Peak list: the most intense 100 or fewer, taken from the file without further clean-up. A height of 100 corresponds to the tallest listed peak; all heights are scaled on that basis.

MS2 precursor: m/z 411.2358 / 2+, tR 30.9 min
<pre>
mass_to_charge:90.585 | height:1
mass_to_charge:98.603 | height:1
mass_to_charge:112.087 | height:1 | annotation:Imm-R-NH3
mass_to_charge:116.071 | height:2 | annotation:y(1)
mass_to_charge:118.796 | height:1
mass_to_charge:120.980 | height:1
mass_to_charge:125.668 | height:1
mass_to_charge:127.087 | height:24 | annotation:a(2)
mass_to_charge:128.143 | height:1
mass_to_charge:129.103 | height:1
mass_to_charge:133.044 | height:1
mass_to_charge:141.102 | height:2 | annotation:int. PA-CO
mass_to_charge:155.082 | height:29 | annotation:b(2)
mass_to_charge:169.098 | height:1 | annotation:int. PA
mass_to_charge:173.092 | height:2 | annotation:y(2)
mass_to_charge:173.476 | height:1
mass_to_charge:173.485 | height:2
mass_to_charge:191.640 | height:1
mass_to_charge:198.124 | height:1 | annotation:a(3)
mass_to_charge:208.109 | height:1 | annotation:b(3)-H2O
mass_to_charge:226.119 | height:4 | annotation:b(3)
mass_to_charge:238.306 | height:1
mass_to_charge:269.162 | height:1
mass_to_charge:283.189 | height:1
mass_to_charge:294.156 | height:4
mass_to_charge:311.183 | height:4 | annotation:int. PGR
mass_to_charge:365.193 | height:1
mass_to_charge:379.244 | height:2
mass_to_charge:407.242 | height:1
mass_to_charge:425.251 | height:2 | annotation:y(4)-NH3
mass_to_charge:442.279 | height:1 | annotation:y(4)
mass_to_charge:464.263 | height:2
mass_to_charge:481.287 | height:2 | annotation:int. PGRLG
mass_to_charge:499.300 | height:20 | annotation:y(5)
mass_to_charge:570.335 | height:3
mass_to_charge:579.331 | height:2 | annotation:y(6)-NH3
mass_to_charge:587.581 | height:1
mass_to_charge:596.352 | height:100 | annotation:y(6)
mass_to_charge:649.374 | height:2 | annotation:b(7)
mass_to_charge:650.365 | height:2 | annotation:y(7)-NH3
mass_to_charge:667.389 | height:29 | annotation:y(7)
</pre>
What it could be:
- GPAPGRLGP, probability 0.99
Calculated monoisotopic mass: 820.4555 Da | Error: +1.8 ppm | Explained intensity: 90% | Cleavages seen: 6 of 8 | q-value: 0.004 | Protein: Tyrosine-protein phosphatase non-receptor type substrate 1 (SIRPA, P78324) | Residues: 5-13 | Taxon: Homo sapiens | Measured neutral mass: 820.457 Da

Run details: Source organism: Homo sapiens. Sample details: run type: fraction series; strain: SK-N-MC expressing HLA-A*02:01; material: cells; health: Ewing sarcoma; treatment: untreated; extract: HLA class I peptides (bb7.2 immunoprecipitation); fraction: 1. No protease was added before measurement. Source instrument: Orbitrap Fusion.